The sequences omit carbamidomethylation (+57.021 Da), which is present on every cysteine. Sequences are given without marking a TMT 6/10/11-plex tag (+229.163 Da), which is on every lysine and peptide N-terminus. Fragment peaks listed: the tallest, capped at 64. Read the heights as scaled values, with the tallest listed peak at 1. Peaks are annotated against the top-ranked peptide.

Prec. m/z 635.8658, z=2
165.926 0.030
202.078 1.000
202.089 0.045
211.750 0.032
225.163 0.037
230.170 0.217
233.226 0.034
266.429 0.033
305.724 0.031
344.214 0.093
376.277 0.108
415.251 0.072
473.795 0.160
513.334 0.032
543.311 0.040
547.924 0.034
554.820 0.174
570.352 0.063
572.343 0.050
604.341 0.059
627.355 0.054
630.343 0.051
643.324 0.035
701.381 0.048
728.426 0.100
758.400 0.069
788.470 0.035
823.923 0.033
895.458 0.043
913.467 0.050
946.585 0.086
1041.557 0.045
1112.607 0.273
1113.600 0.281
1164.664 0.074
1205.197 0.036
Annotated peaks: 376.277: y1 +K, 513.334: y2 +H, 570.352: y3 +G, 728.426: y5 +SA, 344.214: b1 +N, 415.251: b2 +A, 543.311: b3 +Q, 630.343: b4 +S, 701.381: b5 +A, 758.400: b6 +G, 895.458: b7 +H, 627.355: p-NH3++, 230.170: intact tag
Peptide matches: {"NAQSAGHK": "near certain"}
Modified residues: only the fixed ones
Chemical formula: C48[13C]8H93N15[15N]2O16
Precursor error: -2.0 ppm
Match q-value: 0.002

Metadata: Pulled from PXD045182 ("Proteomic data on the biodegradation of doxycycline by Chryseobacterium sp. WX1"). The origin of the sample is Chryseobacterium sp. P567. Sample conditions: strain: WX1; material: cells; time: 24 h; medium: doxycycline degradation medium. Digestion protease: trypsin. The mass spectrometer used was Orbitrap Exploris 480, with HCD as the fragmentation method.